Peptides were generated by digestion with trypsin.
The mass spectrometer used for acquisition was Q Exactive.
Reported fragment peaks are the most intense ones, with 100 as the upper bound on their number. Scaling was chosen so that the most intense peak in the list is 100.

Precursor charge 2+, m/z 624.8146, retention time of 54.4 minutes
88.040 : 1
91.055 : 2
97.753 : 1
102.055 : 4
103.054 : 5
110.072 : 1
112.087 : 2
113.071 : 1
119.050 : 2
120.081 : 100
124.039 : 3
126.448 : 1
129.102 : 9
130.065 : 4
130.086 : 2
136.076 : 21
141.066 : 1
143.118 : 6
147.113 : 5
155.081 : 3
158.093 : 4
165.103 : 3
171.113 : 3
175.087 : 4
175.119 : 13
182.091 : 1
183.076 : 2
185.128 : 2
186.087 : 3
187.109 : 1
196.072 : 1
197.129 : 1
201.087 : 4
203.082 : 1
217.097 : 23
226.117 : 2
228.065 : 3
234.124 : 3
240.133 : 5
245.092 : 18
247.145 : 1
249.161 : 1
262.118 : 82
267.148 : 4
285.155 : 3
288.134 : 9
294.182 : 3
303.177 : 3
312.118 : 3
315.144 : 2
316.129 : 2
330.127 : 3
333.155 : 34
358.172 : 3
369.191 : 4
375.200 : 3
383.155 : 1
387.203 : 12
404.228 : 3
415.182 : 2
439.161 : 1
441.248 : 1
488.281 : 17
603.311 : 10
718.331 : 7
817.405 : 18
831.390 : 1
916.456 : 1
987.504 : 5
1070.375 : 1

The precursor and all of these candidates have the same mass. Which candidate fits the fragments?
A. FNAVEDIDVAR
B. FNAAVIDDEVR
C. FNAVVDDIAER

C. Count of matched b and y ions: 6 for A, 5 for B and 10 for C.

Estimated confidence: 0.99
Peak assignments:
ion	m/z
y1	175.119
y3	375.200
y4	488.281
y5	603.311
y6	718.331
y7	817.405
y8	916.456
y9	987.504
b2	262.118
b3	333.155
y1-NH3	158.093
y3-NH3	358.172
b2-NH3	245.092
b3-H2O	315.144
b3-NH3	316.129
a2	234.124
int AV-CO	143.118
int AV	171.113
int AE-H2O	183.076
int IA	185.128
int NA	186.087
int AE	201.087
int NAV	285.155
int VDD	330.127
int DDIA	415.182
D immonium	88.040
E immonium	102.055
R-NH3 immonium	112.087
F immonium	120.081